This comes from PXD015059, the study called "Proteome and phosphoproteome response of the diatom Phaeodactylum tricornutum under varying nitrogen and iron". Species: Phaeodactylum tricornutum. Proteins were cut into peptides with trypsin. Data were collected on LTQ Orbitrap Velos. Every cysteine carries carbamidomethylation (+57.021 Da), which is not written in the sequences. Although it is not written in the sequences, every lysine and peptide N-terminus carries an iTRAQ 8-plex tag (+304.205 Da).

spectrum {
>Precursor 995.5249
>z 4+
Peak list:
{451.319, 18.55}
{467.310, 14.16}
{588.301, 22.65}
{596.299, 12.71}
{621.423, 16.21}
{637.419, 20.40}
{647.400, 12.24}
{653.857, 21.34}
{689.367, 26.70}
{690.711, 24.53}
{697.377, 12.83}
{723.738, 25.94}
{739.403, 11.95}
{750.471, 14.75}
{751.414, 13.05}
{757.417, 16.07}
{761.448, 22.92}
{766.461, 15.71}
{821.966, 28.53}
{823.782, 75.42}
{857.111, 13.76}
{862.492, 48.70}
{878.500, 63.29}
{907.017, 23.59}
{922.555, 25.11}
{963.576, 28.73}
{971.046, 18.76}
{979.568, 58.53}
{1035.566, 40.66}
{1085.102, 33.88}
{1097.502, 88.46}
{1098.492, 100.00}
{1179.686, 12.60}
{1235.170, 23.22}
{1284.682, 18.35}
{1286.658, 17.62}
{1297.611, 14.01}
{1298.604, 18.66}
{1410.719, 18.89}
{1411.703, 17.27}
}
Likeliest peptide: KLINDATDYLGQEVTQAVITVPAYFNDSQR isolated at M+1
Match probability: 0.40
Other candidates: KLINDATDYLGQEVTQAVITVPAYFNDSQ[+0.9840]R 0.25; KLINDATDYLGQEVTQ[+0.9840]AVITVPAYFNDSQR 0.10; KLINDATDYLGQEVTQAVITVPAYFN[+0.9840]DSQR 0.10
Protein's organism: Phaeodactylum tricornutum
Neutral mass: 3978.070 Da (M+1 peak)
Fragment annotation, assuming the first: [(1097.502, "y9+"), (1297.611, "y11+ +TV"), (821.966, "b9++"), (878.500, "b10++ +L"), (907.017, "b11++ +G"), (971.046, "b12++ +Q"), (1035.566, "b13++ +E"), (1085.102, "b14++ +V"), (1235.170, "b17++ +TQA"), (1298.604, "y11+ isotope")]